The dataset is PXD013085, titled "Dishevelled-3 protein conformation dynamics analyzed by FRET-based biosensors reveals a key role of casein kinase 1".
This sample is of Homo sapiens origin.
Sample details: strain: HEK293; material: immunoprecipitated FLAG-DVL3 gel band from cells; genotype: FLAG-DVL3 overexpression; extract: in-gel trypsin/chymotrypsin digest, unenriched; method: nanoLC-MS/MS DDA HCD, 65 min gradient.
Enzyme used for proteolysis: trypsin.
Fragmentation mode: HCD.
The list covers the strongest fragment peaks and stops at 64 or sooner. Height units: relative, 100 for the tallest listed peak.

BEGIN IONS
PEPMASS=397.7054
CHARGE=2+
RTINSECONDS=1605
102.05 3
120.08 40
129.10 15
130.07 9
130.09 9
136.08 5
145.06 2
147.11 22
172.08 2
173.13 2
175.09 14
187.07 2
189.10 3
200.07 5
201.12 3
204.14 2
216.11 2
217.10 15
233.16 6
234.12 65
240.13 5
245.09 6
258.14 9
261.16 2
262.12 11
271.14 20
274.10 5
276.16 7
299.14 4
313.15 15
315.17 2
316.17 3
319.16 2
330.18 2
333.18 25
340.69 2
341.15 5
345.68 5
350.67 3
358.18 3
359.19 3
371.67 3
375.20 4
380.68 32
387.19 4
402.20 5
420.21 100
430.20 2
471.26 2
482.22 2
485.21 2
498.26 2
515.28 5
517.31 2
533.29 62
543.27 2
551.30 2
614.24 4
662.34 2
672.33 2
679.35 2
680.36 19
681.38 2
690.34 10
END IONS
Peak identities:
m/z 147.11: y1 +K
m/z 276.16: y2 +E
m/z 333.18: y3 +G
m/z 420.21: y4 +S
m/z 533.29: y5 +L
m/z 680.36: y6 +F
m/z 340.69: y6^2
m/z 262.12: b2 +NF
m/z 375.20: b3 +L
m/z 129.10: y1-H2O
m/z 130.09: y1-NH3
m/z 258.14: y2-H2O
m/z 315.17: y3-H2O
m/z 402.20: y4-H2O
m/z 515.28: y5-H2O
m/z 245.09: b2-NH3
m/z 358.18: b3-NH3
m/z 234.12: a2
m/z 145.06: internal SG
m/z 173.13: internal LS-CO
m/z 187.07: internal GE
m/z 201.12: internal LS
m/z 233.16: internal FL-CO
m/z 261.16: internal FL
m/z 274.10: internal SGE
m/z 387.19: internal LSGE
m/z 102.05: immonium E
m/z 120.08: immonium F
Likeliest peptide: NFLSGEK
Assignment confidence: 99%
Chemical formula: C35H55N9O12
Bond coverage: 6 of 6
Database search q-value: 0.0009
From protein: N-alpha-acetyltransferase 15, NatA auxiliary subunit (NAA15, Q9BXJ9)
Taxon: Homo sapiens
Residues the ladder does not order: none